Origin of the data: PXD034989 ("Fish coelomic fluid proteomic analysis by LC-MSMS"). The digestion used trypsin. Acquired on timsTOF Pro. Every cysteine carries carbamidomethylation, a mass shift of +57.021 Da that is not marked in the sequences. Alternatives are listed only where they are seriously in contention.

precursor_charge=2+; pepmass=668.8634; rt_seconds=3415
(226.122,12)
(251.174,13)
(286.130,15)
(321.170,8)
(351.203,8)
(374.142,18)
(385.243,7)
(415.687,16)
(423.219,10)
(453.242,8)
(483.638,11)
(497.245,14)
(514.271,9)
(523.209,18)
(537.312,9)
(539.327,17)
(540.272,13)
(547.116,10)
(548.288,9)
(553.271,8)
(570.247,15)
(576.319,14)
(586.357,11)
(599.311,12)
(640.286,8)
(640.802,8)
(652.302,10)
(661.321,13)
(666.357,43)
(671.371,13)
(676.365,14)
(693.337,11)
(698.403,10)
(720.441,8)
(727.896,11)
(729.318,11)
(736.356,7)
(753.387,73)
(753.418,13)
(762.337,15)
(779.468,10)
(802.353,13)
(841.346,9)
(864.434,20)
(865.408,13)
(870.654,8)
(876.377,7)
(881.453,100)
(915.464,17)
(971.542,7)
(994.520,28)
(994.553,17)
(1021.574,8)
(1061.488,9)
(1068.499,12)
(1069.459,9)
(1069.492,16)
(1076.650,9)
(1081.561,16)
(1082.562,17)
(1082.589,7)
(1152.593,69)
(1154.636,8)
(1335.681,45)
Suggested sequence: AIASLQSLYNTR
Estimated probability: 0.99
Also possible: none close
Mods: none | Molecular formula: C58H97N17O19 | Calculated monoisotopic mass: 1335.7147 Da | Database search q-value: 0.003 | Measured neutral mass: 1335.712 Da | Order not shown by the fragments: A1-I2, Y9-R12
Fragment matches: 385.243 IASL internal | 553.271 y4 | 666.357 y5 | 671.371 b7 | 736.356 y6-NH3 | 753.387 y6 | 881.453 y7 | 994.520 y8 | 1081.561 y9 | 1082.562 y9 13C | 1152.593 y10